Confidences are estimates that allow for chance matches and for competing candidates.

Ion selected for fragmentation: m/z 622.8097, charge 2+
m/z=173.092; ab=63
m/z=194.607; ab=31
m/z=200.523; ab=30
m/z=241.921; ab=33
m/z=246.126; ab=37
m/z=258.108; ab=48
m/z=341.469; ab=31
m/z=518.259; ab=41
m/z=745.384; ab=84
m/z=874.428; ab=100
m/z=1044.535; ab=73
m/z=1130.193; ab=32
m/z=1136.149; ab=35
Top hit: AEGLENIDEVR (firm)
PTMs: none | Precursor error: +0.3 ppm | Intensity explained: 64% | Bonds covered: 5 of 10 | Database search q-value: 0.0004 | Protein match: Dihydroorotate dehydrogenase (pyrD, A0A4P9CAV3) | Location: 288-298 | Taxon: Eubacterium maltosivorans | Order taken from the database: A1-E2, N6-I7, D8-R11
Annotated peaks: 173.092 a2, 258.108 b3, 518.259 y4, 745.384 y6, 874.428 y7, 1044.535 y9

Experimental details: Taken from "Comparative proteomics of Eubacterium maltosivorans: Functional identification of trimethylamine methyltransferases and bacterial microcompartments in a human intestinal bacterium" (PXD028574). Source species: Eubacterium maltosivorans. The sample: material: cells; medium: basal medium with 2.5 g/L peptone and 2.5 g/L yeast extract; treatment: betaine; dose: 20 mM; time: late exponential phase. Proteolysis: trypsin. Data were collected with HCD fragmentation on Orbitrap Exploris 480.